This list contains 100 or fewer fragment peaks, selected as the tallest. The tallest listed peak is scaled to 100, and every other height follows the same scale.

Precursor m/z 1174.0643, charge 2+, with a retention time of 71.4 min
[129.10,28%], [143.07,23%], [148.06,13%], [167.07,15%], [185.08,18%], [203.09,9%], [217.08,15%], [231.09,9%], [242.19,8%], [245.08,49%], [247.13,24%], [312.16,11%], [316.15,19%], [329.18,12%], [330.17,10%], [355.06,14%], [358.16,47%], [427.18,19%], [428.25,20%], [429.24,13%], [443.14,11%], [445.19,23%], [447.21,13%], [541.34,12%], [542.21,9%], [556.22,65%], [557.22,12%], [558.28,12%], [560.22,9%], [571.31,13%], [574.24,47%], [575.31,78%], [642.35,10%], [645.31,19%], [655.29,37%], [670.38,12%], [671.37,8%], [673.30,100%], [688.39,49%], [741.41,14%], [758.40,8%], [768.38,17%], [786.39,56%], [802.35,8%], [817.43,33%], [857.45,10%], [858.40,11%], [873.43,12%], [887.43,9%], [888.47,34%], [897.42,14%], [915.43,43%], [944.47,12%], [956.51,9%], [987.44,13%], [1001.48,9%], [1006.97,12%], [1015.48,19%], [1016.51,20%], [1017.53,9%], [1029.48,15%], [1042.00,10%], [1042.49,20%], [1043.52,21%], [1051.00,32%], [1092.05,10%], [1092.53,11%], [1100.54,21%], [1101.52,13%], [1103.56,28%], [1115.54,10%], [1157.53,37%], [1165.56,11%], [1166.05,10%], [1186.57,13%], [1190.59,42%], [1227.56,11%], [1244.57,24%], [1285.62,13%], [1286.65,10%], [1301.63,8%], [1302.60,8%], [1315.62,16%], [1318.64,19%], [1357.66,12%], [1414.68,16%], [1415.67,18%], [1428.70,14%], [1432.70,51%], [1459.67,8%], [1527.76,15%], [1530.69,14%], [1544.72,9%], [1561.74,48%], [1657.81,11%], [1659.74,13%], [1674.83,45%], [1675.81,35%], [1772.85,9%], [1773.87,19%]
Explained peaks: {"y1+ +E": 148.06, "y2+ +V": 247.13, "y4+ +EA": 447.21, "y5+ +K": 575.31, "y6+ +L": 688.39, "y7+ +E": 817.43, "y8+ +A": 888.47, "y10+ +SQ": 1103.56, "y11+ +S": 1190.59, "y12+ +Q": 1318.64, "y13+ +N": 1432.70, "y14+ +E": 1561.74, "y15+ +L": 1674.83, "y16+ +V": 1773.87, "b2+ +DE": 245.08, "b3+ +L": 358.16, "b4+ +S": 445.19, "b5+ +E": 574.24, "b6+ +V": 673.30, "b7+ +L": 786.39, "b8+ +E": 915.43, "b9+ +N": 1029.48, "b10+ +Q": 1157.53, "b11+ +S": 1244.57, "b13+ +SQ": 1459.67, "b14+ +A": 1530.69, "b15+ +E": 1659.74, "b18++ +LKE": 1015.48, "b19++ +A": 1051.00, "b20++ +V": 1100.54, "y5-NH3+": 558.28, "y6-H2O+": 670.38, "y6-NH3+": 671.37, "y12-NH3+": 1301.63, "y13-H2O+": 1414.68, "y13-NH3+": 1415.67, "y14-NH3+": 1544.72, "y15-NH3+": 1657.81, "y19-NH3++": 1043.52, "b4-H2O+": 427.18, "b5-H2O+": 556.22, "b6-H2O+": 655.29, "b7-H2O+": 768.38, "b8-H2O+": 897.42, "b11-NH3+": 1227.56, "b18-NH3++": 1006.97, "b19-H2O++": 1042.00, "b19-NH3++": 1042.49, "a2+": 217.08, "a3+": 330.17, "a6+": 645.31, "a9+": 1001.48, "precursor-NH3++": 1165.56, "internal LK": 242.19, "internal SEV": 316.15, "internal KEA": 329.18, "internal KEAV": 428.25}
Peptide call: DELSEVLENQSSQAELKEAVE [99%]
Precursor error: +2.8 ppm
Explained intensity: 73%
Cleavages seen: 18 of 20
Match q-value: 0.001
Source protein: Chromogranin-A (CHGA, P10645)
Protein positions: 102-122
Species: Homo sapiens
Precursor neutral mass: 2346.114 Da

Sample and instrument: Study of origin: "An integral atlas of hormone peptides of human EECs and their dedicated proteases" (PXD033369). The sample material stems from Homo sapiens. Experimental condition: genotype: CPE knockout. No enzymatic digestion preceded the measurement of these peptides. Spectra from Orbitrap Exploris 480.